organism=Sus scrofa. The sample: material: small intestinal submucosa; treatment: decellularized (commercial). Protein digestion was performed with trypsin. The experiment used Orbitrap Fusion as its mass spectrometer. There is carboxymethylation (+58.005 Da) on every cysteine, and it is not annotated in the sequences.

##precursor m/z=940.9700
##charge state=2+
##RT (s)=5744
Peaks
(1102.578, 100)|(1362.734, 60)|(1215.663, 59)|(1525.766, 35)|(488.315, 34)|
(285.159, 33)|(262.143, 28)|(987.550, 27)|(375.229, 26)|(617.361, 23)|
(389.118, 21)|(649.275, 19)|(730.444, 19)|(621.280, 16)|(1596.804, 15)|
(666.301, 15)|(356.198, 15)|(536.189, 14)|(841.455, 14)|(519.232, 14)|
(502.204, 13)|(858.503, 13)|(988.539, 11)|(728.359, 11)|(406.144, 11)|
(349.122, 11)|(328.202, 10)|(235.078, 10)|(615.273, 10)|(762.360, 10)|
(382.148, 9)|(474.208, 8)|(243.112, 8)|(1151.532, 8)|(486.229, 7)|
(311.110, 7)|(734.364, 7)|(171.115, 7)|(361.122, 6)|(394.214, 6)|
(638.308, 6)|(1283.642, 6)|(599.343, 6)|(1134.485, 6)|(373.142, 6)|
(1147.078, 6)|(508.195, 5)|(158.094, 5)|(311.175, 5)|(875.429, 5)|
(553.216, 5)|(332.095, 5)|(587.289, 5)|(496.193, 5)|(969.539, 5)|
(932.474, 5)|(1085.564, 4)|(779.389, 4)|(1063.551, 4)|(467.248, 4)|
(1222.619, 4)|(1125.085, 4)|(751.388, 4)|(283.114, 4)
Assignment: LGNAM(diox)FIDEQLELLDK, fairly confident, 90%
Modifications: dioxidation on M5; Formula: C82H133N19O29S; Calculated monoisotopic mass: 1879.9237 Da; Precursor error: +0.9 ppm; Intensity explained: 78%; Bond coverage: 13 of 15; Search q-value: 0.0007; Precursor neutral mass: 1879.925 Da; Residues whose order the peaks leave open: L1-G2, D15-K16
Fragment matches: 171.12 -> b2; 235.08 -> int. AM(diox); 243.11 -> int. GNA; 262.14 -> y2; 283.11 -> int. M(diox)F-CO; 285.16 -> b3; 311.11 -> int. M(diox)F; 328.20 -> a4; 349.12 -> int. NAM(diox); 356.20 -> b4; 373.14 -> int. DEQ; 375.23 -> y3; 382.15 -> int. AM(diox)F; 406.14 -> int. GNAM(diox); 486.23 -> int. IDEQ; 488.32 -> y4; 496.19 -> int. NAM(diox)F; 502.20 -> b5-NH3; 519.23 -> b5; 599.34 -> y5-H2O; 617.36 -> y5; 638.31 -> a6; 649.28 -> b6-NH3; 666.30 -> b6; 730.44 -> y6; 751.39 -> a7; 762.36 -> b7-NH3; 779.39 -> b7; 858.50 -> y7; 875.43 -> y15-H2O++; 932.47 -> p-NH3++; 969.54 -> y8-H2O; 987.55 -> y8; 1102.58 -> y9; 1134.49 -> b10-NH3; 1215.66 -> y10; 1362.73 -> y11; 1525.77 -> y12; 1596.80 -> y13